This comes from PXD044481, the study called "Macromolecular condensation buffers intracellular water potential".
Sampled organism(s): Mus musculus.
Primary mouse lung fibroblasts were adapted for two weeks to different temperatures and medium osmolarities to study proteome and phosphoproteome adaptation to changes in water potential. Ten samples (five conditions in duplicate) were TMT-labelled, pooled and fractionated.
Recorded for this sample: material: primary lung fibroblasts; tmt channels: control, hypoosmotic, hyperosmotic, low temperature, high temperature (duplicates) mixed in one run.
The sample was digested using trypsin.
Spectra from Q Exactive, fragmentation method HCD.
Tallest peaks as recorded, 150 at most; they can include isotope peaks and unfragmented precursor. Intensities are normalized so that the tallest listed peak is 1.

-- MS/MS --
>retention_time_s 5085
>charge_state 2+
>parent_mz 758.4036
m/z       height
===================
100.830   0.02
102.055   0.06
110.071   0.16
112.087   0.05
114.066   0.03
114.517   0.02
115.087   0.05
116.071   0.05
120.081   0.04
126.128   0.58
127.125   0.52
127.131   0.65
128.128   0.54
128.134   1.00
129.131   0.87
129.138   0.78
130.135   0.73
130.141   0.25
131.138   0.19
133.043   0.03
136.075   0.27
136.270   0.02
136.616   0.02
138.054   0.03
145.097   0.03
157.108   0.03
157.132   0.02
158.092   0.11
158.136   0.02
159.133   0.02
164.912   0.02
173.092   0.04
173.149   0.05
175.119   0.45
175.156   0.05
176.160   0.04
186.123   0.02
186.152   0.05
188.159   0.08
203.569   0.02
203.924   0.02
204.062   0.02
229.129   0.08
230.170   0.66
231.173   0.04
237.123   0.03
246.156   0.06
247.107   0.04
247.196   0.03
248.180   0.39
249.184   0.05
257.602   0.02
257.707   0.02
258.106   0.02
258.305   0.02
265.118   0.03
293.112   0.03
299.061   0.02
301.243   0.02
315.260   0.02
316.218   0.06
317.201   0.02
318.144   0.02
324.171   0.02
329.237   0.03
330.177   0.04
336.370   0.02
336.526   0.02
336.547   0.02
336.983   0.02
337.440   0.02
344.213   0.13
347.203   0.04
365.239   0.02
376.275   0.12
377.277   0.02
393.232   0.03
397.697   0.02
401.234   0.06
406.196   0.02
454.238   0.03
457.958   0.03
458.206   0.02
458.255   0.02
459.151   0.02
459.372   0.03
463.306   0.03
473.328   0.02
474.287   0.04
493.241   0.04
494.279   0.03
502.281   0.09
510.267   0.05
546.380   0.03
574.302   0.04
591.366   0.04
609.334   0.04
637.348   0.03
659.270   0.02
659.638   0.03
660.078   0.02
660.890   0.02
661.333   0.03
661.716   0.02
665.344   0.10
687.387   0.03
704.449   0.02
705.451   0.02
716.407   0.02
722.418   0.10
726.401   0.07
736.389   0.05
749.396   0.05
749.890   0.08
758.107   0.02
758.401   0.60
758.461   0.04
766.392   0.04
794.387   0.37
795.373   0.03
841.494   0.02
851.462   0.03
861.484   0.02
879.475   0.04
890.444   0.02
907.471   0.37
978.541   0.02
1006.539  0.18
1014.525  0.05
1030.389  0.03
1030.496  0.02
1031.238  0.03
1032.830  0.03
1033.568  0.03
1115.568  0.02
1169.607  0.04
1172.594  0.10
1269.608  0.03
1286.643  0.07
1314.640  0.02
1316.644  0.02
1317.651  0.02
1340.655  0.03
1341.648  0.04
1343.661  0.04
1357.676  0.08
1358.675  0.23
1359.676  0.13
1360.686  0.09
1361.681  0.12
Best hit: [+229.1629]-NGTYELVYTAR
Assignment confidence: 99%
PTMs: a TMT 6/10/11-plex tag on the N-terminus; Formula: C65[13C]4H107N16[15N]O21; Monoisotopic mass: 1514.7932 Da; Precursor error: -0.4 ppm; Share of listed intensity explained: 74%; Backbone bonds with an ion: 10 of 10; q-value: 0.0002; From protein: Tripartite motif-containing protein 3 (Trim3, Q9R1R2); Taxon: Mus musculus; Observed mass: 1514.793 Da; Order not fixed by the main ion series: none
Peak labels: 128.134 is tag reporter, 129.131 is tag reporter, 129.138 is tag reporter, 130.135 is tag reporter, 230.170 is cleaved tag, 127.131 is tag reporter, 758.401 is prec^2, 126.128 is tag reporter, 128.128 is tag reporter, 127.125 is tag reporter, 175.119 is y1, 794.387 is b5, 907.471 is b6, 136.075 is Imm-Y, 130.141 is tag reporter, 131.138 is tag reporter, 1006.539 is b7, 344.213 is b1, 158.092 is y1-17, 1172.594 is y10, 665.344 is b4, 722.418 is y6, 502.281 is b3, 749.890 is prec-17^2, 229.129 is y2-17, 246.156 is y2, 102.055 is Imm-E, 316.218 is a1, 401.234 is b2, 112.087 is Imm-R-17, 510.267 is y4, 1014.525 is y8, 749.396 is prec-18^2, 247.107 is internal TY-18, 766.392 is a5, 879.475 is a6, 474.287 is a3, 231.173 is cleaved tag M+1, 493.241 is y4-17, 173.092 is internal TA, 609.334 is y5, 330.177 is y3-17, 347.203 is y3, 1169.607 is b8, 851.462 is y7, 293.112 is internal YE, 145.097 is internal TA-28, 637.348 is a4, 237.123 is internal TY-28, 265.118 is internal TY, 157.108 is y1-18, 978.541 is a7, 1115.568 is y9, 406.196 is internal YEL, 890.444 is b6-17